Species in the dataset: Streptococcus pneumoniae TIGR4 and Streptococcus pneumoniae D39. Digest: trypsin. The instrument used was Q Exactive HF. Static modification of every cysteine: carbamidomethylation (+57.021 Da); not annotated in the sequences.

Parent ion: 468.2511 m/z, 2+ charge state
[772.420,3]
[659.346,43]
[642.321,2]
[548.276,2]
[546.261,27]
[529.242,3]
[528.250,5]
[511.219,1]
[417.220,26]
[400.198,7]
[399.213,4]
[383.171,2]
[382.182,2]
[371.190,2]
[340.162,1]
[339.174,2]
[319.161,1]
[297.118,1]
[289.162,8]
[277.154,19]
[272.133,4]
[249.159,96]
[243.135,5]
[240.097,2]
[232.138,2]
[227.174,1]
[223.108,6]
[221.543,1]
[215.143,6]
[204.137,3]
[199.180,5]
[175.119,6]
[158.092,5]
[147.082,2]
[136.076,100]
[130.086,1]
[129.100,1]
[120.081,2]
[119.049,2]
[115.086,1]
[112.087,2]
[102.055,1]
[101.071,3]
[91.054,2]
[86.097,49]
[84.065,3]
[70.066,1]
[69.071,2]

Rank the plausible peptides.
1) YIIEQGGR (0.99)

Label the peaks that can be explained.
175.119 -> y1, 232.138 -> y2, 289.162 -> y3, 417.220 -> y4, 546.261 -> y5, 659.346 -> y6, 277.154 -> b2, 158.092 -> y1-NH3, 272.133 -> y3-NH3, 528.250 -> y5-H2O, 642.321 -> y6-NH3, 249.159 -> a2, 199.180 -> internal II-CO, 227.174 -> internal II, 243.135 -> internal IE, 371.190 -> internal IEQ, 86.097 -> imm L/I, 101.071 -> imm Q, 102.055 -> imm E, 112.087 -> imm R-NH3, 136.076 -> imm Y